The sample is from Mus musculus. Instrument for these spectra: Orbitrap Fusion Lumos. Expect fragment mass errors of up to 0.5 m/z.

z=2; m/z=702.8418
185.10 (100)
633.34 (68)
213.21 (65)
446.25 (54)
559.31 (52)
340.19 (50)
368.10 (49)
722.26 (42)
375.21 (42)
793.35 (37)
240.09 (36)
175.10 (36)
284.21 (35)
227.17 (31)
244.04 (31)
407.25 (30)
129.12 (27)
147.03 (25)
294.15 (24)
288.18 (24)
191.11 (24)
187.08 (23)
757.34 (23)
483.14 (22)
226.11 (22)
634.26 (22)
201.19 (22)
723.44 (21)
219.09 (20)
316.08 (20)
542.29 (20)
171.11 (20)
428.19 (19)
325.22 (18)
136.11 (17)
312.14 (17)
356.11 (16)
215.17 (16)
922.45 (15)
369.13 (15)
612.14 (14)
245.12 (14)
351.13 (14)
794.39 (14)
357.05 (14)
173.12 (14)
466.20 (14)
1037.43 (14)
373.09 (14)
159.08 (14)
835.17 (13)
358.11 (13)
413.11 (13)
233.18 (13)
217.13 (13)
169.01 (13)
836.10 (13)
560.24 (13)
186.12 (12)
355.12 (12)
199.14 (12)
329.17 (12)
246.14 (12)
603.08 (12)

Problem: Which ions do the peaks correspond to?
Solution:
y(1): 175.10
y(2): 288.18
y(3): 375.21
y(4): 446.25
y(5): 559.31
y(6): 722.26
y(7): 793.35
y(8): 922.45
y(9): 1037.43
b(2): 240.09
b(3): 368.10
b(4): 483.14
b(5): 612.14
y(4)-H2O: 428.19
y(5)-NH3: 542.29
b(3)-NH3: 351.13
b(4)-NH3: 466.20
a(3): 340.19
imm Y: 136.11
b(3) M+1: 369.13
y(5) M+1: 560.24
y(6) M+1: 723.44
y(7) M+1: 794.39

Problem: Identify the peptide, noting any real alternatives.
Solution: [Ammonia-loss]-QQQDEAYLASLR
Reliability: secure